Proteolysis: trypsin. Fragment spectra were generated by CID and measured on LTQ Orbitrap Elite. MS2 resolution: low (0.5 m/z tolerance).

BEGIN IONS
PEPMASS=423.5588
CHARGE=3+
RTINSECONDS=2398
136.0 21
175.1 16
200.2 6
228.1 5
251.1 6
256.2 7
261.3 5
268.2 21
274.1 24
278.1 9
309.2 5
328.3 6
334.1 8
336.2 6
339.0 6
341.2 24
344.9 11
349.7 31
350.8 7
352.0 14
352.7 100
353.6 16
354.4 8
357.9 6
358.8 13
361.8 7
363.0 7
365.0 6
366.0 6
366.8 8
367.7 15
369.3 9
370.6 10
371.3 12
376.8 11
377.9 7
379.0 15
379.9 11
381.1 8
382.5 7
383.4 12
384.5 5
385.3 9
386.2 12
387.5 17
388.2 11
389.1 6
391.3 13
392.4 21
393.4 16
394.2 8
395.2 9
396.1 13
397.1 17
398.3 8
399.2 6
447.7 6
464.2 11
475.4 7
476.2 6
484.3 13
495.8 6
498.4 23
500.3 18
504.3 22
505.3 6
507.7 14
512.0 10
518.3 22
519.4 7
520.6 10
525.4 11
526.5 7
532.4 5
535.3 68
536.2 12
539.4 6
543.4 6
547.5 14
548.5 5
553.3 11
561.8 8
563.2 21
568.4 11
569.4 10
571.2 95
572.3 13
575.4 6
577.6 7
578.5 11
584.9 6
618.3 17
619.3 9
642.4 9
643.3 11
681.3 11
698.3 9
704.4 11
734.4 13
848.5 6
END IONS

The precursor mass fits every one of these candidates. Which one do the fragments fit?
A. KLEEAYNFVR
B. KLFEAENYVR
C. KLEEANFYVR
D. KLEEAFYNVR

Choose A, KLEEAYNFVR.

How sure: high
Fragment annotation: Y immonium (136.0); y1 (175.1); y2-H2O (256.2); y2 (274.1); y5++ (349.7); b6++ (367.7); y6++ (385.3); b8++ (498.4); b4 (500.3); y4-NH3 (518.3); y4-NH3 M+1 (519.4); y4 (535.3); y4 M+1 (536.2); b5 or y9++ (571.2); y5 (698.3); b6 (734.4); b7 (848.5)